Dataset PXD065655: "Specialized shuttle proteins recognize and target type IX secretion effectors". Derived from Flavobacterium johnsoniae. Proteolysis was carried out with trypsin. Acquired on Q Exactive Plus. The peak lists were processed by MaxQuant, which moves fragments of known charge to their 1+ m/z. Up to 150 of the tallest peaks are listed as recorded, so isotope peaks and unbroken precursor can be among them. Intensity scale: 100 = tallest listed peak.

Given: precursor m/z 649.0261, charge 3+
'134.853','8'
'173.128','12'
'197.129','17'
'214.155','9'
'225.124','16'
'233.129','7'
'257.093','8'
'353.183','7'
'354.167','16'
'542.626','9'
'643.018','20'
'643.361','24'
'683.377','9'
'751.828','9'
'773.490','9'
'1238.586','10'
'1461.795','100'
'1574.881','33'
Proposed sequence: QLELPYGQDKLISELAK
Posterior probability: 0.60
Fragment matches: 1461.795 (y(13)), 1574.881 (y(14)), 643.361 (precursor-NH3 3+), 643.018 (precursor-H2O 3+), 225.124 (b(2)-NH3), 354.167 (b(3)-NH3), 773.490 (y(7)), 214.155 (a(2)), 353.183 (b(3)-H2O)